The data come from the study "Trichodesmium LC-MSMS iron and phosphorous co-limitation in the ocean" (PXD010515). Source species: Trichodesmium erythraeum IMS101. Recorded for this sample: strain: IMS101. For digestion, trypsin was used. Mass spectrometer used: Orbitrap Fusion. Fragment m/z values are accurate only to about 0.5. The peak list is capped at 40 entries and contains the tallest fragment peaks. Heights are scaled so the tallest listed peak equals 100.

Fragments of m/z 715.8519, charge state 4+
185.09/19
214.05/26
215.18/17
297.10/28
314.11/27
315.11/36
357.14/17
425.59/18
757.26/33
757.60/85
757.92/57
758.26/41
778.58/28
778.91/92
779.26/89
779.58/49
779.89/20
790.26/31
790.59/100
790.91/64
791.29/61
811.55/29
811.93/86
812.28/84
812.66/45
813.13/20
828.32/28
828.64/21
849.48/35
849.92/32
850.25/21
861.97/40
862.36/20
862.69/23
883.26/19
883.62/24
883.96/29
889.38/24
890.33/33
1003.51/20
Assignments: {"b2": 214.05, "b3-H2O": 297.10, "y2-NH3": 314.11, "b3": 315.11, "y21^3+": 778.91, "y22^3+": 811.93, "y23^3+": 849.48, "y24^3+": 883.26, "y17^2+": 1003.51}
Candidate: VNTLVGSALEAVRGEQAEADDEQM[Oxidation]RR, probability 0.90
Chemical formula: C115H194N38O45S | Monoisotopic mass: 2859.3781 Da | Precursor error: +0.1 ppm | Matched intensity: 23% | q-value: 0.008 | Protein: Peptidase S8 and S53, subtilisin, kexin, sedolisin (Tery_2362, Q112J2) | Protein positions: 531-556 | Taxon: Trichodesmium erythraeum | Neutral mass: 2859.378 Da | Residues whose order the peaks leave open: V1-N2, G6-L9, E10-R26